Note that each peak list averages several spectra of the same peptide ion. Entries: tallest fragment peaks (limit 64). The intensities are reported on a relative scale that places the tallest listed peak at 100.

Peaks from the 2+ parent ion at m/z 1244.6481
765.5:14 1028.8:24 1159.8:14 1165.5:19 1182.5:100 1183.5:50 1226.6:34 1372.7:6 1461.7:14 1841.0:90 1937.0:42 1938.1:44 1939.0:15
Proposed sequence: (itraq8)-QSEPSSFDFMSYIITK(itraq8) [probable]
Modifications: an iTRAQ 8-plex tag on the N-terminus and an iTRAQ 8-plex tag on K16; Elemental formula: C99[13C]14H174N24[15N]2O34S; Monoisotopic mass: 2487.2817 Da; Matched intensity: 63%; Bonds covered: 4 of 15; Taxon: Arabidopsis thaliana; Order taken from the database: Q1-D8, S11-I14, T15-K16
Fragment matches: 1028.8 y6 | 1159.8 y7 | 1182.5 b8 | 1937.0 b14 | 1165.5 b8-17 | 1183.5 b8+i | 1938.1 b14+i

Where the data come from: Species sampled: Arabidopsis thaliana. Precursor fragmentation: CID. Fragments were measured at unit resolution, so match them within 0.5 m/z.